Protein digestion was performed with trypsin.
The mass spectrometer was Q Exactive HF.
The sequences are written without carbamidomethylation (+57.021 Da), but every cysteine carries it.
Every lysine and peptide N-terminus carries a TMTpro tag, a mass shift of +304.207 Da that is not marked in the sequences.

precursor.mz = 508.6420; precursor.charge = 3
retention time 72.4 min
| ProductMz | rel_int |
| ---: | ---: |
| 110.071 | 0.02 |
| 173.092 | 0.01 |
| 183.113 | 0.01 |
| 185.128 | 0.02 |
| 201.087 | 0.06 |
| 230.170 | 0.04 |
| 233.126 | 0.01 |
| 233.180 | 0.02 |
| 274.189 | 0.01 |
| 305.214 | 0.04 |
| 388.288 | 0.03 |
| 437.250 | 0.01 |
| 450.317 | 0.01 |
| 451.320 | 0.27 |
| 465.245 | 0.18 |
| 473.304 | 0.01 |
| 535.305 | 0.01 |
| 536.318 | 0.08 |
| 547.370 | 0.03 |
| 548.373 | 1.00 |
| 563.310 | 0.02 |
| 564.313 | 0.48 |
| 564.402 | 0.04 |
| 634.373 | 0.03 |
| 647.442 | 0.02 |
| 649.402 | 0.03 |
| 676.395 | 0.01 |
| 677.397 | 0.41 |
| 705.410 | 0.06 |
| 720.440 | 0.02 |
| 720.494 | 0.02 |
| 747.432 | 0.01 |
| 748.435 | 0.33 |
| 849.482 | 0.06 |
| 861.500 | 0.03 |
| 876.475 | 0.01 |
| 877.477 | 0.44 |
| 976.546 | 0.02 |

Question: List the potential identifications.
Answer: CVLAEVPK
Estimated confidence: very strong, 99%

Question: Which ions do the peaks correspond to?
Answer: 173.09 is internal-AE-CO, 185.13 is internal-LA, 201.09 is internal-AE, 305.21 is whole tag, 437.25 is a1, 451.32 is y1, 465.25 is b1, 536.32 is a2, 548.37 is y2, 564.31 is b2, 647.44 is y3, 649.40 is a3, 677.40 is b3, 720.44 is a4, 748.44 is b4, 849.48 is a5, 877.48 is b5, 976.55 is b6

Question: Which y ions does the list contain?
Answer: y1, y2 and y3.

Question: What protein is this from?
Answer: Copine-7 (Cpne7, H1UBN0), residues 520 to 527.